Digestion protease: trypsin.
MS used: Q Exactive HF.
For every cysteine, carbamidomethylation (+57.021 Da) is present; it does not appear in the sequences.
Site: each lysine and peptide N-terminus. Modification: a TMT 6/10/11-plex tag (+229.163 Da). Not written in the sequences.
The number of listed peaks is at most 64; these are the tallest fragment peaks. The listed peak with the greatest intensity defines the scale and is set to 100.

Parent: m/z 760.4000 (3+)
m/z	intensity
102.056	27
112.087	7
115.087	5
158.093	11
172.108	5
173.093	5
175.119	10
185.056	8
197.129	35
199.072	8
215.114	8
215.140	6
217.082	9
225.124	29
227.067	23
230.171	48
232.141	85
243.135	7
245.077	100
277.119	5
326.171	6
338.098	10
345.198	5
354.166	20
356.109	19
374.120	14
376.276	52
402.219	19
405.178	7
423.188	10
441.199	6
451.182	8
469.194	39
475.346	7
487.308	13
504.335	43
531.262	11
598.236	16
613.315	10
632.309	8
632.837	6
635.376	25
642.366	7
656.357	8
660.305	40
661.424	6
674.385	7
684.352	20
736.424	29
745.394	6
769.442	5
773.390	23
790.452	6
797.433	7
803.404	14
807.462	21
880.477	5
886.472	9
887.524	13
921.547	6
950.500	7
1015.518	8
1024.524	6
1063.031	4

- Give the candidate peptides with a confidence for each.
  1. GDEEIIETGRFEILTDGR | very strong, 99%

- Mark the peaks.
  immonium E	102.056
immonium R-NH3	112.087
y1-NH3+	158.093
y1+	175.119
y2-NH3+	215.114
intact tag	230.171
y2+	232.141
internal DEE-H2O	356.109
internal DEE	374.120
b2+	402.219
b3+	531.262
a4+	632.309
y11++	632.837
b4+	660.305
y6+	674.385
y13-NH3++	745.394
b5+	773.390
b12++	803.404
b6+	886.472
y8+	950.500
b7+	1015.518
b16++	1024.524
Likely interfering peptide: DGPNALTPPPTTPEWVK, charge 3, m/z 760.09; its peaks: y1+ 376.276, y2+ 475.346, b4+ 613.315, y3+ 661.424, b5+ 684.352, b6+ 797.433, y5+ 887.524